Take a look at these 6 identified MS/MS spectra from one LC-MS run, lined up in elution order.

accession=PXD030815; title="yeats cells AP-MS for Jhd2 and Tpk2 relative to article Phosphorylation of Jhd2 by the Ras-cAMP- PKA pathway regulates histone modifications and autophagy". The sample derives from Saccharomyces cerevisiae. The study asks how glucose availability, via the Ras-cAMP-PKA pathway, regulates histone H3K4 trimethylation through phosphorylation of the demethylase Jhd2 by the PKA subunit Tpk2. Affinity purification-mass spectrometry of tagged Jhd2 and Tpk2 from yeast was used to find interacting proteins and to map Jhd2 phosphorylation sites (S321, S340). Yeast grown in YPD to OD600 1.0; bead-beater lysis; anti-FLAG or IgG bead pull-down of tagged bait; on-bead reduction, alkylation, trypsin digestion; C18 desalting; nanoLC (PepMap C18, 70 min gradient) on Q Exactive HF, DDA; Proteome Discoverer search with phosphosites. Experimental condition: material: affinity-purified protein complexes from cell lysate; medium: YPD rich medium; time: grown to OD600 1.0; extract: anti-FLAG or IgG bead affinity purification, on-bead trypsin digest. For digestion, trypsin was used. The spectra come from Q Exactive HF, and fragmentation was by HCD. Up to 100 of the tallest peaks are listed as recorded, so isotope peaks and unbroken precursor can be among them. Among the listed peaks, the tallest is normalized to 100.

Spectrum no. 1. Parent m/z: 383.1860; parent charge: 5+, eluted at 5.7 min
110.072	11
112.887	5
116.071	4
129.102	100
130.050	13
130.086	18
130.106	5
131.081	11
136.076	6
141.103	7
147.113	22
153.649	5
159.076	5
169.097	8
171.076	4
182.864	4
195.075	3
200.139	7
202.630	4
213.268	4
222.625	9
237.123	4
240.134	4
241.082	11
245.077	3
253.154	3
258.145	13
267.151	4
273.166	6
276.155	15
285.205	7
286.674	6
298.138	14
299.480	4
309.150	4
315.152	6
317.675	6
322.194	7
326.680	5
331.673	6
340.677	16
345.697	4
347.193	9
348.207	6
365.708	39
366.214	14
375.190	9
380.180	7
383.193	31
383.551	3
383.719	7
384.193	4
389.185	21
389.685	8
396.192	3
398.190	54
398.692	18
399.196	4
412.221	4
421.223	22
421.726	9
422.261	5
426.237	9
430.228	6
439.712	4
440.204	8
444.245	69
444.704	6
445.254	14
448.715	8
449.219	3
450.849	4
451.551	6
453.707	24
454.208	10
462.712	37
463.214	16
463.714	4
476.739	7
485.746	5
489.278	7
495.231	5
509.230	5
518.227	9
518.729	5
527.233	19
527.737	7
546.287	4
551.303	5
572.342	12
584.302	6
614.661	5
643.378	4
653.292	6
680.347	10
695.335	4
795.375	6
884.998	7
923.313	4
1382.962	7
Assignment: RKHEEDEEESAKPAEK
How sure: firm
Also possible: none
Error: -1.8 ppm
Bonds covered: 14 of 15
Protein's organism: Saccharomyces cerevisiae
Neutral mass: 1910.894 Da
Order taken from the database: R1-K2
Peak annotations: 110.072 H immonium, 129.102 y1-H2O, 130.086 y1-NH3, 130.106 y1-H2O isotope, 131.081 internal SA-CO, 141.103 internal PA-CO, 147.113 y1, 159.076 internal SA, 169.097 internal PA, 200.139 internal AK, 202.630 b3-H2O^2+, 222.625 y4^2+, 245.077 internal ED, 258.145 y2-H2O, 267.151 b4-H2O^2+, 276.155 y2, 285.205 b2, 286.674 y5^2+, 298.138 internal PAE, 322.194 y6^2+, 331.673 b5-H2O^2+, 340.677 b5^2+, 347.193 y3, 365.708 y7^2+, 389.185 b6-H2O^2+, 389.685 b6-H2O^2+ isotope, 398.190 b6^2+, 398.692 b6^2+ isotope, 399.196 b6^2+ 2nd isotope, 421.223 y8-H2O^2+, 421.726 y8-H2O^2+ isotope, 422.261 b3, 426.237 y4-H2O, 430.228 y8^2+, 444.245 y4, 453.707 b7-H2O^2+, 454.208 b7-H2O^2+ isotope, 462.712 b7^2+, 463.214 b7^2+ isotope, 463.714 b7^2+ 2nd isotope, 485.746 y9-H2O^2+, 518.227 b8-H2O^2+, 518.729 b8-H2O^2+ isotope, 527.233 b8^2+, 527.737 b8^2+ isotope, 551.303 b4, 572.342 y5, 643.378 y6, 680.347 b5, 795.375 b6

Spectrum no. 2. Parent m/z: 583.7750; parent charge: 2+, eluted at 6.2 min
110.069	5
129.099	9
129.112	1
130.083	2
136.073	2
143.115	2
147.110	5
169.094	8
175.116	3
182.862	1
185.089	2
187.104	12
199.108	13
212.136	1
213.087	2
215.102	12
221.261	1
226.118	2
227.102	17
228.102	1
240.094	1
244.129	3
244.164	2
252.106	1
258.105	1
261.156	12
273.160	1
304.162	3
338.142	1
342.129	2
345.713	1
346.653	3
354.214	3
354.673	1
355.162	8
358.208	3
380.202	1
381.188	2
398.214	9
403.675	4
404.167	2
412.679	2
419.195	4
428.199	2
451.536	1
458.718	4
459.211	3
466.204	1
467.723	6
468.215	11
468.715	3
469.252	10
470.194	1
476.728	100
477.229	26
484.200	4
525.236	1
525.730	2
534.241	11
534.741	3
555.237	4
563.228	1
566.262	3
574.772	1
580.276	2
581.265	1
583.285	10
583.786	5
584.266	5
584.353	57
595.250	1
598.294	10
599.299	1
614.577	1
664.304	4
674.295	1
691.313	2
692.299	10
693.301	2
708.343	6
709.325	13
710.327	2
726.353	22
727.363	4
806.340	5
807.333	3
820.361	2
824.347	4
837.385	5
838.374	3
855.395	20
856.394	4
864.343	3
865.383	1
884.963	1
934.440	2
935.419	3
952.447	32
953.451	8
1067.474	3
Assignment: VDPEQEAHNK
How sure: firm
Also possible: none
Error: -0.8 ppm
Bonds covered: 8 of 9
Protein's organism: Saccharomyces cerevisiae
Neutral mass: 1165.535 Da
Order taken from the database: N9-K10
Peak annotations: 199.108 internal PE-CO, 213.087 internal DP, 215.102 b2, 227.102 internal PE, 244.129 y2-NH3, 261.156 y2, 342.129 internal DPE, 354.673 y6-H2O^2+, 355.162 internal PEQ, 380.202 y3-H2O, 381.188 y3-NH3, 398.214 y3, 419.195 y7-H2O^2+, 428.199 y7^2+, 466.204 internal QEAH, 467.723 y8-H2O^2+, 468.215 y8-NH3^2+, 468.715 y8-NH3^2+ isotope, 469.252 y4, 476.728 y8^2+, 477.229 y8^2+ isotope, 484.200 internal PEQE, 525.236 y9-H2O^2+, 525.730 y9-NH3^2+, 534.241 y9^2+, 534.741 y9^2+ isotope, 555.237 internal PEQEA, 574.772 prec-H2O^2+, 581.265 y5-NH3, 598.294 y5, 599.299 y5 isotope, 692.299 internal PEQEAH, 693.301 internal PEQEAH isotope, 708.343 y6-H2O, 709.325 y6-NH3, 710.327 y6-NH3 isotope, 726.353 y6, 727.363 y6 isotope, 837.385 y7-H2O, 838.374 y7-NH3, 855.395 y7, 856.394 y7 isotope, 934.440 y8-H2O, 935.419 y8-NH3, 952.447 y8, 953.451 y8 isotope, 1067.474 y9

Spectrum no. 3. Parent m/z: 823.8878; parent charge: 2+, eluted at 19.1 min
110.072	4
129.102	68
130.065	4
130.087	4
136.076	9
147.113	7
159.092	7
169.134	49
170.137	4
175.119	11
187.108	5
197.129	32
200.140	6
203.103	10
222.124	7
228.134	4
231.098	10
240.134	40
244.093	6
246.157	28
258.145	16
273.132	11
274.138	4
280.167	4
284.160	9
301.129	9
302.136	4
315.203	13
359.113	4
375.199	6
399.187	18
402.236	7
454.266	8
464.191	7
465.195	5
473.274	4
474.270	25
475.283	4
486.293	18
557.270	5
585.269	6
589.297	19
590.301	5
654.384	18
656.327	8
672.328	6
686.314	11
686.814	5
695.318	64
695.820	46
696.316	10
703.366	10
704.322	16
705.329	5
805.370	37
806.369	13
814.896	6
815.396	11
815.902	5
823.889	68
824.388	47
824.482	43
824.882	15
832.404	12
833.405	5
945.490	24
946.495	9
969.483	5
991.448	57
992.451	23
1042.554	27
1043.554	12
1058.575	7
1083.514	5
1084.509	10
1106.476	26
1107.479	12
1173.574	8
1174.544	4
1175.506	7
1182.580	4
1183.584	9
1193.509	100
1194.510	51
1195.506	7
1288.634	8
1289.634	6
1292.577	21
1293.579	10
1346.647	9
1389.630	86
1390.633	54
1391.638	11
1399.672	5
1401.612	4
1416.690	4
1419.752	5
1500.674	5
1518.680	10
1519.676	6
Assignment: TEQDDILETEASPAK
How sure: good
Also possible: none
Error: -4.4 ppm
Bonds covered: 10 of 14
Protein's organism: Saccharomyces cerevisiae
Neutral mass: 1645.761 Da
Order taken from the database: T1-E2, T9-E10, P13-A14
Peak annotations: 129.102 y1-H2O, 130.087 y1-NH3, 147.113 y1, 200.140 y2-H2O, 203.103 a2, 231.098 b2, 315.203 y3, 402.236 y4, 473.274 y5, 703.366 y7, 814.896 prec-H2O^2+, 815.396 prec-H2O^2+ isotope, 815.902 prec-H2O^2+ 2nd isotope, 823.889 prec^2+, 824.388 prec^2+ isotope, 832.404 y8, 833.405 y8 isotope, 945.490 y9, 946.495 y9 isotope, 1058.575 y10, 1288.634 y12, 1289.634 y12 isotope, 1399.672 y13-NH3, 1416.690 y13, 1500.674 b14

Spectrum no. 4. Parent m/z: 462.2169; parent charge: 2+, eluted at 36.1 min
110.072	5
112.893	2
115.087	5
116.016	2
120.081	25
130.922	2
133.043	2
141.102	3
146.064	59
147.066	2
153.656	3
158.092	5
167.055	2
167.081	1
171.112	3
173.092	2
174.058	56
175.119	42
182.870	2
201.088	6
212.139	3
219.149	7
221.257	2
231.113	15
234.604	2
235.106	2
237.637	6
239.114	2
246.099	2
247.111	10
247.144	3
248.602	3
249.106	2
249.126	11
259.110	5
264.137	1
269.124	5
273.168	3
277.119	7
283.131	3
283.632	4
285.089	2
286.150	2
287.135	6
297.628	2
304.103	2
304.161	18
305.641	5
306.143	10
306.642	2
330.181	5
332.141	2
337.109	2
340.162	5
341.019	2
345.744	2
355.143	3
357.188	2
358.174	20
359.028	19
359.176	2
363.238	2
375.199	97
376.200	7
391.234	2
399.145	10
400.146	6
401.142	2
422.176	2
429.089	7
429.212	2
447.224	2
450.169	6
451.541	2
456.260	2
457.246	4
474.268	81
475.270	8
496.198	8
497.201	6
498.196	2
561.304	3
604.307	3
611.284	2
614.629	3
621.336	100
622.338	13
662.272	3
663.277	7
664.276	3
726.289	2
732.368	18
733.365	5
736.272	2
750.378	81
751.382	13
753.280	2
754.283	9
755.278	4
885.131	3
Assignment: [Acetyl]-MEFVAER
How sure: firm
Also possible: none
Error: -2.8 ppm
Bonds covered: 6 of 6
Protein's organism: Saccharomyces cerevisiae
Neutral mass: 922.419 Da
Order taken from the database: none
Peak annotations: 120.081 F immonium, 146.064 a1, 147.066 a1 isotope, 158.092 y1-NH3, 171.112 internal VA, 173.092 internal AE-CO, 174.058 b1, 175.119 y1, 201.088 internal AE, 219.149 internal FV-CO, 237.637 y4^2+, 247.144 internal FV, 259.110 internal EF-H2O, 277.119 internal EF, 285.089 b2-H2O, 286.150 y2-H2O, 287.135 y2-NH3, 304.161 y2, 357.188 y3-H2O, 358.174 y3-NH3, 359.176 y3-NH3 isotope, 375.199 y3, 376.200 y3 isotope, 422.176 a3, 447.224 internal EFVA, 450.169 b3, 456.260 y4-H2O, 474.268 y4, 475.270 y4 isotope, 604.307 y5-NH3, 621.336 y5, 622.338 y5 isotope, 732.368 y6-H2O, 733.365 y6-H2O isotope, 750.378 y6, 751.382 y6 isotope

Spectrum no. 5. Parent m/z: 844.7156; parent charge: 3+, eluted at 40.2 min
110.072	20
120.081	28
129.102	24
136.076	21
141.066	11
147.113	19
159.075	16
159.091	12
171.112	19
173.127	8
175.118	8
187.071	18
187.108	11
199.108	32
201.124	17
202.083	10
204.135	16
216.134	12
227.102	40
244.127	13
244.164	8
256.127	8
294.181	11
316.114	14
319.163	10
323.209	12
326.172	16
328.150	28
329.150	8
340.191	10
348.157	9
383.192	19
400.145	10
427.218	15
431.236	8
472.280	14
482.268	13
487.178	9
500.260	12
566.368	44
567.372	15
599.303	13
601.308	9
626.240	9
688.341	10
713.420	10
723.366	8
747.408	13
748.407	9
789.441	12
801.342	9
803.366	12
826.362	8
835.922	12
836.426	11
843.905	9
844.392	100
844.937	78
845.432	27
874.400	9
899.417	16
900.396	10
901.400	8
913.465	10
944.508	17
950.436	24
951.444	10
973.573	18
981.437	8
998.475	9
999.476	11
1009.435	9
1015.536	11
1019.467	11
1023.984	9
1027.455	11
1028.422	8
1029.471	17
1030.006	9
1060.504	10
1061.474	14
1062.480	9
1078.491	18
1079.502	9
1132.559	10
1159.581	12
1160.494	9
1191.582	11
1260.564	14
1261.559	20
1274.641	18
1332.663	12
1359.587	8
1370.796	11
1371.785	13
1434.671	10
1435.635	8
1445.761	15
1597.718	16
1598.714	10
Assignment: GESNSPYSIYDQLQFDQEHFK
How sure: firm
Also possible: none
Error: +0.3 ppm
Bonds covered: 13 of 20
Protein's organism: Saccharomyces cerevisiae
Neutral mass: 2531.125 Da
Order taken from the database: G1-E2, S3-S5, P6-Y7, S8-I9, D11-Q12, Q17-E18
Peak annotations: 110.072 H immonium, 120.081 F immonium, 129.102 y1-H2O, 136.076 Y immonium, 147.113 y1, 159.075 a2, 187.071 b2, 294.181 y2, 348.157 internal SPY, 431.236 y3, 688.341 y5, 803.366 y6, 899.417 y14^2+, 950.436 y7, 951.444 y7 isotope, 1029.471 y16^2+, 1061.474 y8-NH3, 1062.480 y8-NH3 isotope, 1078.491 y8, 1079.502 y8 isotope, 1191.582 y9, 1434.671 y11, 1597.718 y12, 1598.714 y12 isotope

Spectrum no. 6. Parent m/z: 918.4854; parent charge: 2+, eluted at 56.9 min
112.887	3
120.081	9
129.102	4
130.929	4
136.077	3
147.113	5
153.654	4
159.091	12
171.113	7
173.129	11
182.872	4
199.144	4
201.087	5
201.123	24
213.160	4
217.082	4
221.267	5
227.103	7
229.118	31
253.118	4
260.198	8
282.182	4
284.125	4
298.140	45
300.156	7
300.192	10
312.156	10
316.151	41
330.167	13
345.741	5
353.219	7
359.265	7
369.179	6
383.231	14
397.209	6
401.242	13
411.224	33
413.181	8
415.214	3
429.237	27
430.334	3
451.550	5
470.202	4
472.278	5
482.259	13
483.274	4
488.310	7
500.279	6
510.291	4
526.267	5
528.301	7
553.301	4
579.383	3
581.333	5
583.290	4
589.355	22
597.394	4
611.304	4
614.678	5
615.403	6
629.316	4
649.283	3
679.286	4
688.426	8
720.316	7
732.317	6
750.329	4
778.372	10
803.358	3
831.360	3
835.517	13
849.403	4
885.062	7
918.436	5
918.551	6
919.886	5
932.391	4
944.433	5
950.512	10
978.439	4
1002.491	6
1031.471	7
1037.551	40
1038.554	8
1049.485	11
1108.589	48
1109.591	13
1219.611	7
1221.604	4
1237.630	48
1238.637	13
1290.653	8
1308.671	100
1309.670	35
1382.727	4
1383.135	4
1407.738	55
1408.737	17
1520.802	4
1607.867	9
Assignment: VESIVAEASDFVTEVLK
How sure: firm
Also possible: none
Error: -0.1 ppm
Bonds covered: 14 of 16
Protein's organism: Saccharomyces cerevisiae
Neutral mass: 1834.956 Da
Order taken from the database: V1-E2, D10-F11
Peak annotations: 120.081 F immonium, 129.102 y1-H2O, 147.113 y1, 171.113 internal VA, 201.087 internal AE, 201.123 a2, 213.160 internal IV, 217.082 internal ES, 229.118 b2, 260.198 y2, 282.182 internal SIV-H2O, 298.140 b3-H2O, 300.156 internal VAE, 300.192 internal SIV, 312.156 internal ESI-H2O, 316.151 b3, 330.167 internal ESI, 359.265 y3, 401.242 a4, 411.224 b4-H2O, 429.237 b4, 488.310 y4, 510.291 b5-H2O, 528.301 b5, 581.333 b6-H2O, 589.355 y5, 688.426 y6, 950.512 y8, 1037.551 y9, 1038.554 y9 isotope, 1108.589 y10, 1109.591 y10 isotope, 1219.611 y11-H2O, 1237.630 y11, 1238.637 y11 isotope, 1290.653 y12-H2O, 1308.671 y12, 1309.670 y12 isotope, 1407.738 y13, 1408.737 y13 isotope, 1607.867 y15